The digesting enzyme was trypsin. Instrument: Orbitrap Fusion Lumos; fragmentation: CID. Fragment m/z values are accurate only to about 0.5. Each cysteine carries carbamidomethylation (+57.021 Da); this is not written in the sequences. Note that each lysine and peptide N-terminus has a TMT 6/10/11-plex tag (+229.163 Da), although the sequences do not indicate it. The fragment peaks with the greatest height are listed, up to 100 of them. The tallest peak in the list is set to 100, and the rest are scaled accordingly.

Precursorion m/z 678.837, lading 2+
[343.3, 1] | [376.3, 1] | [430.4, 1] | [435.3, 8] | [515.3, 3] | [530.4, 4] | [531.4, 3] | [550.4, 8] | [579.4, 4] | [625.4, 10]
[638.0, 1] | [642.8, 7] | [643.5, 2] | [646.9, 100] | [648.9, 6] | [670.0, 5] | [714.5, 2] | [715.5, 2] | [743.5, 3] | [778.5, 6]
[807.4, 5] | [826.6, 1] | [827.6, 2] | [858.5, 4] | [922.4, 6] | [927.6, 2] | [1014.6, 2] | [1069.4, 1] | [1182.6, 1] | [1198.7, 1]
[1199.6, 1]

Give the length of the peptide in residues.
9 residues long.

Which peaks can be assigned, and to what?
[(550.4, "y4"), (435.3, "y3"), (922.4, "b6"), (778.5, "y6"), (807.4, "b5"), (670.0, "precursor-18^2+"), (579.4, "b3"), (1182.6, "b8")]

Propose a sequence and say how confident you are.
SM[Oxidation]DIDDFIR (confident)

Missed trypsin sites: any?
Count: 0.

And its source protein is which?
Dimethyladenosine transferase (DIMT1, Q9UNQ2), residues 292 to 300.